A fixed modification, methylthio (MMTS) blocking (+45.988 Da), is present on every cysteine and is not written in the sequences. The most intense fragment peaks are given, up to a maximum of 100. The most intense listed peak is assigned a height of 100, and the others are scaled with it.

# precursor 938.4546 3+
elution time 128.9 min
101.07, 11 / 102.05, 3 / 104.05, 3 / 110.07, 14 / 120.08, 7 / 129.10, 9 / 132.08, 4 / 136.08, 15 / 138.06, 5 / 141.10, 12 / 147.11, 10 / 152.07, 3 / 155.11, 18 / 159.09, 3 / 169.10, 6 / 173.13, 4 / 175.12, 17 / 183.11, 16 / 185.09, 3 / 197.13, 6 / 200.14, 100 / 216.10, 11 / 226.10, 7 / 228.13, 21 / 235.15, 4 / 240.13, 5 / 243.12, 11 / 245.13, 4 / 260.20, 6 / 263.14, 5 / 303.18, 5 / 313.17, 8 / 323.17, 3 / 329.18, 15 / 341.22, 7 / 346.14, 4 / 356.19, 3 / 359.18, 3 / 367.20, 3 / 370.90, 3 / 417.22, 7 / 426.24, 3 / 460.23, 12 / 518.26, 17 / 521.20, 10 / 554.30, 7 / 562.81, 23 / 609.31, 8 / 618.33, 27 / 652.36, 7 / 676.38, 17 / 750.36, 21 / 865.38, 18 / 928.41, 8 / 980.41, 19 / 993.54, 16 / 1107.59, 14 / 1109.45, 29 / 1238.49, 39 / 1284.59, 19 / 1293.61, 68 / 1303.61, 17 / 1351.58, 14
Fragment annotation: 175.12 [y1], 303.18 [y2], 417.22 [y3], 518.26 [y4], 750.36 [y6], 865.38 [y7], 980.41 [y8], 1109.45 [y9], 1238.49 [y10], 1351.58 [y11], 1293.61 [y23^2], 228.13 [b2], 1107.59 [b11], 554.30 [b11^2], 1284.59 [y23-18^2], 200.14 [a2], 141.10 [int PA-28], 169.10 [int PA], 216.10 [int TN], 329.18 [int ASGL], 356.19 [int INQ], 426.24 [int PASGL], 101.07 [Imm-Q], 104.05 [Imm-M], 110.07 [Imm-H], 120.08 [Imm-F]
Proposed peptides:
#1 NIPASGLHLFGINQLEEDDMTTNQR, probability 99%
Modifications: none | Monoisotopic mass: 2812.3450 Da | Bonds covered: 12 of 24 | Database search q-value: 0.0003 | Protein: Phosphoinositide 3-kinase adapter protein 1 (PIK3AP1, Q9DDT2) | Residues: 312-336 | Organism: Gallus gallus | Measured neutral mass: 2812.342 Da | Residues the ladder does not order: N1-I2, P3-G11, I12-Q14, M20-T21

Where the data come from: The origin of the sample is Gallus gallus. Experimental condition: strain: specific-pathogen-free White Leghorn; material: spleen; time: 4 days post-infection. Proteolysis was carried out with trypsin. The measurements were made on Q Exactive.